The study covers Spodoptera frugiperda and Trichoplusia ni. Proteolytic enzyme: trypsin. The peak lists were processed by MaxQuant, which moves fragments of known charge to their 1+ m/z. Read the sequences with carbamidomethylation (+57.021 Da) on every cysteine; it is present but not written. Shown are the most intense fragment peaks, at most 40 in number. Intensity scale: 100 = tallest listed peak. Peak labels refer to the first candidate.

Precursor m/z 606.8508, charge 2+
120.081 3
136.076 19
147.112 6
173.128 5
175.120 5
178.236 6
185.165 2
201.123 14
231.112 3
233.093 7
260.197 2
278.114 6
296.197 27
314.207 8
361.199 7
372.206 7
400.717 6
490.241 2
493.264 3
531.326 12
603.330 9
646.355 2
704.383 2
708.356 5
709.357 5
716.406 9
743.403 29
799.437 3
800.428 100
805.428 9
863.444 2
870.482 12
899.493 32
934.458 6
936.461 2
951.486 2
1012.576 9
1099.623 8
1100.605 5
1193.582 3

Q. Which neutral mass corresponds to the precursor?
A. From (m/z − 1.00728) × 2 we get 1211.687 Da.

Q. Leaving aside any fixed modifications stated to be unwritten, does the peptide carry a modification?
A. Yes, namely deamidation on N7.

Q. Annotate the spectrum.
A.
mz,ion
175.120,y1
531.326,y5
646.355,y6
743.403,y7
372.206,y7^2
800.428,y8
400.717,y8^2
899.493,y9
1012.576,y10
1099.623,y11
201.123,b2
314.207,b3
296.197,b3-H2O
173.128,a2

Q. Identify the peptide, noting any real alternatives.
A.
- ISLVGPN(+0.98)SIVGR	near certain

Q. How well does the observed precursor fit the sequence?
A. Expected m/z 606.8510; deviation -0.3 ppm.

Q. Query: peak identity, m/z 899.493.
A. m/z 899.493 = y9; the last 9 residues (VGPNSIVGR), charge 1+.